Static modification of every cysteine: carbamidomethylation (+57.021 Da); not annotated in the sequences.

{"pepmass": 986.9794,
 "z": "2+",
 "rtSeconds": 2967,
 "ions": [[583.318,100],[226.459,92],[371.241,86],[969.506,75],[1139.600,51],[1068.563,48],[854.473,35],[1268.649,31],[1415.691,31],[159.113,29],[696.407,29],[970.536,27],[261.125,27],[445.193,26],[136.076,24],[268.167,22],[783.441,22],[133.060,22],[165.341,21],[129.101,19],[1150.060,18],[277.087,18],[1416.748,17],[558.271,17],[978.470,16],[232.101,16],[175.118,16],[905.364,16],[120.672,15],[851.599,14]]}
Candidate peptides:
  SVEELM(+15.99)EAVDASIPDPVR | 99%
Elemental formula: C83H137N21O32S
Theoretical neutral mass: 1971.9459 Da
Mass error: -0.8 ppm
Observed mass: 1971.944 Da
Order not fixed by the main ion series: S1-E4, P14-D15, P16-V17
Fragment matches: y1 = 175.118; y3 = 371.241; y5 = 583.318; y6 = 696.407; y7 = 783.441; y8 = 854.473; y9 = 969.506; y10 = 1068.563; y11 = 1139.600; y12 = 1268.649; y13 = 1415.691; b4 = 445.193; b5 = 558.271; a2 = 159.113; precursor-NH3++ = 978.470; internal LM(+15.99) = 261.125; internal M(+15.99)E = 277.087

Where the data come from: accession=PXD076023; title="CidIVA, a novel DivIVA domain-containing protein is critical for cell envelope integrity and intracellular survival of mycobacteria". The sample: organism: Mycobacterium smegmatis; material: cell lysate immunoprecipitate; treatment: anti-FLAG pull-down; time: 12 h growth. Peptides were generated by digestion with trypsin. These are HCD spectra acquired on orbitrap.